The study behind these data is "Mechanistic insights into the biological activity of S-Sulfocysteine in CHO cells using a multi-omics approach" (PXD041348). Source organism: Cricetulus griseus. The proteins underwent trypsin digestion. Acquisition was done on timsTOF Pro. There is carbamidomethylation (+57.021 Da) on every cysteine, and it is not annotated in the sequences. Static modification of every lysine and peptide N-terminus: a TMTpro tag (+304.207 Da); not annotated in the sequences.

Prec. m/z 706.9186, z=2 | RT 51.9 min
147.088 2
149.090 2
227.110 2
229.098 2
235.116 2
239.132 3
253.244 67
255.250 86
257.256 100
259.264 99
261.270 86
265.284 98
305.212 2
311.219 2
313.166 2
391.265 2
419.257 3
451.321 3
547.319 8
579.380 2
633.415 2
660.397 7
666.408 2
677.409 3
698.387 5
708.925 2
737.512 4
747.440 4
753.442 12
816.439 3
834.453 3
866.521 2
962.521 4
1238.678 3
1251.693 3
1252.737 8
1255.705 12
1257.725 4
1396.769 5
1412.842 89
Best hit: NQLSSQK, 0.90
Modified residues: only the fixed ones
Mass error: -3.8 ppm
Share of listed intensity explained: 19%
Fragment assignments:
147.088 2 ?
149.090 2 ?
227.110 2 ?
229.098 2 ?
235.116 2 ?
239.132 3 ?
253.244 67 ?
255.250 86 ?
257.256 100 ?
259.264 99 ?
261.270 86 ?
265.284 98 ?
305.212 2 intact tag
311.219 2 ?
313.166 2 ?
391.265 2 a(1)
419.257 3 b(1)
451.321 3 y(1)
547.319 8 b(2)
579.380 2 y(2)
633.415 2 ?
660.397 7 b(3)
666.408 2 y(3)
677.409 3 ?
698.387 5 ?
708.925 2 ?
737.512 4 ?
747.440 4 b(4)
753.442 12 y(4)
816.439 3 b(5)-H2O
834.453 3 b(5)
866.521 2 y(5)
962.521 4 b(6)
1238.678 3 ?
1251.693 3 ?
1252.737 8 ?
1255.705 12 ?
1257.725 4 ?
1396.769 5 ?
1412.842 89 p